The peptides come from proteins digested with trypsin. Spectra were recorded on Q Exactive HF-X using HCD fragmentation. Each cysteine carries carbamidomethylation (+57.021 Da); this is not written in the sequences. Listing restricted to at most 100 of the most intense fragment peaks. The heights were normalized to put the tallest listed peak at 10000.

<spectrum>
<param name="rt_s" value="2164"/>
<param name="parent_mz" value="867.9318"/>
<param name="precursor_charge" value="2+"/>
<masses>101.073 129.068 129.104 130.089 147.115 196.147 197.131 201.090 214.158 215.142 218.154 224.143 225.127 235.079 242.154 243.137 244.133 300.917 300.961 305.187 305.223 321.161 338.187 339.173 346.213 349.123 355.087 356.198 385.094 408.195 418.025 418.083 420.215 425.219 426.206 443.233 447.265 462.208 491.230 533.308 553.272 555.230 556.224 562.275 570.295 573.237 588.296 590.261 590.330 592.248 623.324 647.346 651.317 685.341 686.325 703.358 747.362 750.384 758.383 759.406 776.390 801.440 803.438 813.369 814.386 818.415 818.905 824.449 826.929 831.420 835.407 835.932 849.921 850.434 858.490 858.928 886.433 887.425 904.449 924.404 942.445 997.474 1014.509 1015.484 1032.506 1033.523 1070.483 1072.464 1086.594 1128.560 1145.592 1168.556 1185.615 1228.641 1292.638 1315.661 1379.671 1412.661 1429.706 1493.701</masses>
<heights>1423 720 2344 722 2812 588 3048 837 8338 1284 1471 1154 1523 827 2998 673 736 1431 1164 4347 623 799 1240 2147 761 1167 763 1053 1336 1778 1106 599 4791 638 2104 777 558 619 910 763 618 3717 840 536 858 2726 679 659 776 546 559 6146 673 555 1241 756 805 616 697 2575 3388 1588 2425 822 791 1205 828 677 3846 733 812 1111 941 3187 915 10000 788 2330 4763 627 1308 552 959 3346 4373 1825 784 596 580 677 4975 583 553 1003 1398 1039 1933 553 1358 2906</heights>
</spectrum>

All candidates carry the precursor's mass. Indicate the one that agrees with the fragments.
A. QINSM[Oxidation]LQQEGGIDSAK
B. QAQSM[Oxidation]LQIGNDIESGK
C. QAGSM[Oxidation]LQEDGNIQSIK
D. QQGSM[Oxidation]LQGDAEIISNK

Choose A, QINSM[Oxidation]LQQEGGIDSAK.

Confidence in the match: near certain
Peak identities: 147.12 y1 | 218.15 y2 | 305.19 y3 | 420.22 y4 | 533.31 y5 | 590.33 y6 | 647.35 y7 | 776.39 y8 | 904.45 y9 | 1032.51 y10 | 1145.59 y11 | 1292.64 y12 | 1379.67 y13 | 1493.70 y14 | 747.36 y14^2+ | 242.15 b2 | 356.20 b3 | 443.23 b4 | 590.26 b5 | 703.36 b6 | 831.42 b7 | 1315.66 b12 | 129.10 y1-H2O | 130.09 y1-NH3 | 758.38 y8-H2O | 886.43 y9-H2O | 887.43 y9-NH3 | 1014.51 y10-H2O | 1015.48 y10-NH3 | 1128.56 y11-NH3 | 1228.64 y12-CH4SO | 1429.71 y14-CH4SO | 224.14 b2-H2O | 225.13 b2-NH3 | 338.19 b3-H2O | 339.17 b3-NH3 | 425.22 b4-H2O | 426.21 b4-NH3 | 573.24 b5-NH3 | 685.34 b6-H2O | 686.33 b6-NH3 | 814.39 b7-NH3 | 942.45 b8-NH3 | 1412.66 b13-H2O | 101.07 a1 | 214.16 a2 | 562.28 a5 | 835.93 precursor-CH4SO^2+ | 858.93 precursor-H2O^2+ | 235.08 int. SM[Oxidation] | 349.12 int. NSM[Oxidation] | 462.21 int. INSM[Oxidation]